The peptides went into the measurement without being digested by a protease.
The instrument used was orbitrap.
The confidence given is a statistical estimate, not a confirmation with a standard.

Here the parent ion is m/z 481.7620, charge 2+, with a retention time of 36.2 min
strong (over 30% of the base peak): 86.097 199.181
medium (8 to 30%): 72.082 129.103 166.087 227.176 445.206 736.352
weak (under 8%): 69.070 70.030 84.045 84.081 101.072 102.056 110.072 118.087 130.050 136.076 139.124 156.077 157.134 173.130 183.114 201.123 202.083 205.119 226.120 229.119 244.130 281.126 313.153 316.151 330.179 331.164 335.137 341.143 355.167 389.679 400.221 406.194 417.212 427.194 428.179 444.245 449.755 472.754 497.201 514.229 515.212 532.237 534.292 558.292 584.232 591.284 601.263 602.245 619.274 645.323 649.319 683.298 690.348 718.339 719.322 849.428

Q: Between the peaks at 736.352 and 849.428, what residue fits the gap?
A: Measured gap 113.076 versus residue mass 113.084: a match to leucine or isoleucine (L/I).

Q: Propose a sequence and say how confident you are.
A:
- ILSDKNSSV (secure)

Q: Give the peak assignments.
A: immonium L/I (86.10) | a2 (199.18) | y7 (736.35) | immonium V (72.08) | b2 (227.18) | SDKN internal (445.21) | immonium K-NH3 (84.08) | SDK internal (331.16) | y1 (118.09) | y5 (534.29) | y7-NH3 (719.32) | SDK-H2O internal (313.15) | LSDK internal (444.25) | y6 (649.32) | DK internal (244.13) | y2 (205.12) | LS-H2O internal (183.11) | y8 (849.43) | y7-H2O (718.34) | LSD internal (316.15) | NS internal (202.08) | LS internal (201.12) | LS-CO internal (173.13) | p-H2O++ (472.75) | y4 (406.19) | KNSS internal (417.21) | KNS internal (330.18)

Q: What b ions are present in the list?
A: b2.

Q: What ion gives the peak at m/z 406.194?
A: The ion at m/z 406.194 is y4, corresponding to the last 4 residues (NSSV), charge 1+.